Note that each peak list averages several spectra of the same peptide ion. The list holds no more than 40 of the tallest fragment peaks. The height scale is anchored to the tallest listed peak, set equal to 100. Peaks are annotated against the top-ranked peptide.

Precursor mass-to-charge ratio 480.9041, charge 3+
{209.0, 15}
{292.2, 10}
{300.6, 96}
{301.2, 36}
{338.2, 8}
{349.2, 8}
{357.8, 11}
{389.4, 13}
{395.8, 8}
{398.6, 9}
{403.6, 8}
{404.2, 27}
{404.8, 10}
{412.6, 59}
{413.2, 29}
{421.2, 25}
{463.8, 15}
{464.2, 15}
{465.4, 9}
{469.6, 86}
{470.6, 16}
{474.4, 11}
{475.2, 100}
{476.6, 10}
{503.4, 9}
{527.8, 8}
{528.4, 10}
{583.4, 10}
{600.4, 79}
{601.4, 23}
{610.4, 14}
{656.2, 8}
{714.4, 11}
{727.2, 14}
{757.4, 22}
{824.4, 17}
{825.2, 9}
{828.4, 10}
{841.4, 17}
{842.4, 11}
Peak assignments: 389.4 = y3; 503.4 = y4; 600.4 = y5; 300.6 = y5++; 714.4 = y6; 357.8 = y6++; 828.4 = y7; 841.4 = b7; 421.2 = b7++; 469.6 = b8++; 583.4 = b10++; 475.2 = precursor-H2O+++; 601.4 = y5 M+1; 842.4 = b7 M+1
Candidates: {"FHEQANNPNLTR": "99%"}
Calculated mass: 1439.6906 Da
Intensity explained: 55%
Backbone bonds with an ion: 6 of 11
Stretches of unproven order: F1-A5, T11-R12

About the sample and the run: The sample comes from Danio rerio. Fragmentation = CID. The fragment scans are low resolution (about ±0.5 m/z).